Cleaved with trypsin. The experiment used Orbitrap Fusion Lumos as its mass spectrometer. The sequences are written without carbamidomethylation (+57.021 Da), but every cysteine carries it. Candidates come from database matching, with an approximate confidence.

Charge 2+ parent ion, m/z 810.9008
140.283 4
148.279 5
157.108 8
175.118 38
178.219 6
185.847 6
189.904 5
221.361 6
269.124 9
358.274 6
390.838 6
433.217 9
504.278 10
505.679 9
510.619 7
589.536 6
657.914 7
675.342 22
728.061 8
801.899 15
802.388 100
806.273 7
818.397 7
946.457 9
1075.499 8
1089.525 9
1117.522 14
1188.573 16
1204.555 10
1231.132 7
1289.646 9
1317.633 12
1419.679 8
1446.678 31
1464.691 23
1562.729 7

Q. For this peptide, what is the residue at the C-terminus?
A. It is arginine (R).

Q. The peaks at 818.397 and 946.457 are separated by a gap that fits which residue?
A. gap=128.060; residue=glutamine (Q); residue mass=128.059

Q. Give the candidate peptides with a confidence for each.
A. RFEIEQANESLER
P(correct): 99%

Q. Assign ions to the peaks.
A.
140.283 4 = none
148.279 5 = none
157.108 8 = y1-H2O
175.118 38 = y1
178.219 6 = none
185.847 6 = none
189.904 5 = none
221.361 6 = none
269.124 9 = none
358.274 6 = none
390.838 6 = none
433.217 9 = b3
504.278 10 = y4
505.679 9 = none
510.619 7 = none
589.536 6 = none
657.914 7 = none
675.342 22 = b5
728.061 8 = none
801.899 15 = precursor-H2O^2+
802.388 100 = precursor-NH3^2+
806.273 7 = none
818.397 7 = y7
946.457 9 = y8
1075.499 8 = y9
1089.525 9 = a9
1117.522 14 = b9
1188.573 16 = y10
1204.555 10 = b10
1231.132 7 = none
1289.646 9 = a11
1317.633 12 = b11
1419.679 8 = none
1446.678 31 = b12
1464.691 23 = y12
1562.729 7 = none

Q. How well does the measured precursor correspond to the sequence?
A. m/z (calc) = 810.9025; error = -2.0 ppm.

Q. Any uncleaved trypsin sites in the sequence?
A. Cleavage was missed after R1, for a total of 1.

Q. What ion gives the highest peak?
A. The annotation at m/z 802.388 is precursor-NH3^2+, which stands for the whole peptide after loss of ammonia.

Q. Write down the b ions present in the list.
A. b3, b5, b9, b10, b11 and b12.